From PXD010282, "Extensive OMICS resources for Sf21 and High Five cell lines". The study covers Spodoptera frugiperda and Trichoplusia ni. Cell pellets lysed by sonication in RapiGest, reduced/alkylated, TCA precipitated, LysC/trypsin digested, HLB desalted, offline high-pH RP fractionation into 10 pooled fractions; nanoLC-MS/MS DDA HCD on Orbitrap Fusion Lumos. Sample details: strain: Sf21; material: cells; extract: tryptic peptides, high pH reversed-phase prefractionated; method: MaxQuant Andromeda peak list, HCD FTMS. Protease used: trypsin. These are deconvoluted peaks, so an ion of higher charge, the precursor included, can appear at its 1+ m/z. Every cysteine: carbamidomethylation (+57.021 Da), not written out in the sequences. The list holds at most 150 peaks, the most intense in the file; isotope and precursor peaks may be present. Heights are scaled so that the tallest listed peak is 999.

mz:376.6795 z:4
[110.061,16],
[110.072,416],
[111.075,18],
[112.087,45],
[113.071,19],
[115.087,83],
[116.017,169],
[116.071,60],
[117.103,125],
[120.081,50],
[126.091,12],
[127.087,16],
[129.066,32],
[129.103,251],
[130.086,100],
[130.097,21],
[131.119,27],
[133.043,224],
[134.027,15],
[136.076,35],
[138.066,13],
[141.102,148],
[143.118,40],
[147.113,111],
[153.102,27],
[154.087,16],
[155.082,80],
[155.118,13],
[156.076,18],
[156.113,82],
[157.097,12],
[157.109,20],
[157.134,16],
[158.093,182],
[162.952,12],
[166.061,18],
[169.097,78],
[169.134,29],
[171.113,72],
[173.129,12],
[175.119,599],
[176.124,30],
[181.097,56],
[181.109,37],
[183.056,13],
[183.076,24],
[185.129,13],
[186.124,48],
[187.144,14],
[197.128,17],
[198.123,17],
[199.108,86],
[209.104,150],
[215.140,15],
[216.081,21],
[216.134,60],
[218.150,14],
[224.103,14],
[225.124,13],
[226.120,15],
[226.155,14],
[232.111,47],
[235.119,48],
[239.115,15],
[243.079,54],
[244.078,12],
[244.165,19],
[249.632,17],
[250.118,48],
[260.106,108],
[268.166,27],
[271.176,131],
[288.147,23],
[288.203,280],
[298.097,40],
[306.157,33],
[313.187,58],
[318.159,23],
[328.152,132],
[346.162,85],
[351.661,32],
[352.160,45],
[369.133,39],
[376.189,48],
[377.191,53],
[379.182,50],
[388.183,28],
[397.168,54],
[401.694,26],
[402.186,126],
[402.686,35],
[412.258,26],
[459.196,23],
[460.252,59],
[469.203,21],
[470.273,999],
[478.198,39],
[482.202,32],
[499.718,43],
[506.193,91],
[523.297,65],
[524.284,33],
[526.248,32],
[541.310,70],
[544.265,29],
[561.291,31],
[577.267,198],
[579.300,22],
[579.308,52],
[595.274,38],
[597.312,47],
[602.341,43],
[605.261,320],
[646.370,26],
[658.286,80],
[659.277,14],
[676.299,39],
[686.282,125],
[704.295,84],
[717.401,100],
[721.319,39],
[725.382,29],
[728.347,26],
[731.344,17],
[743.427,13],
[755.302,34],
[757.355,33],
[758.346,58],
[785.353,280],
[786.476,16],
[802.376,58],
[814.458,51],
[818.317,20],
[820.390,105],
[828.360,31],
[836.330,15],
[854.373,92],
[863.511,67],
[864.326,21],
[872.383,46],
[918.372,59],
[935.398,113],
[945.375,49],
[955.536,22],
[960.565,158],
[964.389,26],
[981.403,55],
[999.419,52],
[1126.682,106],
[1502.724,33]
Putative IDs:
#1 VCHAHPTCAE[Dehydrated]ALR (good, 85%)
Modified residues: dehydration on E10
Formula: C62H98N22O18S2
Theoretical neutral mass: 1502.6871 Da
Mass error: +1.2 ppm
Intensity explained: 52%
Bonds covered: 9 of 12
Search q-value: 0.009
Precursor neutral mass: 1502.689 Da
Residues the ladder does not order: V1-C2, A4-H5, E10-A11
Peak labels:
| m/z | ion |
|---|---|
| 110.072 | imm. H |
| 111.075 | imm. H M+1 |
| 112.087 | imm. R-NH3 |
| 133.043 | imm. C(cam) |
| 155.082 | int(AE[Dehydrated]-CO) |
| 157.109 | y1-H2O |
| 157.134 | int(AL-CO) |
| 158.093 | y1-NH3 |
| 171.113 | int(PT-CO) |
| 175.119 | y1 |
| 176.124 | y1 M+1 |
| 181.097 | int(PT-H2O) |
| 181.109 | int(HA-CO) |
| 183.076 | int(AE[Dehydrated]) |
| 185.129 | int(AL) |
| 199.108 | int(PT) |
| 209.104 | int(HA) |
| 232.111 | a2 |
| 235.119 | int(HP) |
| 260.106 | b2 |
| 271.176 | y2-NH3 |
| 288.203 | y2 |
| 298.097 | int(CH) |
| 306.157 | int(AHP) |
| 346.162 | int(HAH) |
| 351.661 | b6++ |
| 369.133 | int(CHA) |
| 397.168 | b3 |
| 401.694 | y7++ |
| 402.186 | b7++ |
| 402.686 | b7++ M+1 |
| 470.273 | y4 |
| 482.202 | b8++ |
| 506.193 | int(CHAH) |
| 523.297 | y5-H2O |
| 524.284 | y5-NH3 |
| 541.310 | y5 |
| 577.267 | a5 |
| 605.261 | b5 |
| 785.353 | b7-H2O |
| 945.375 | b8-H2O |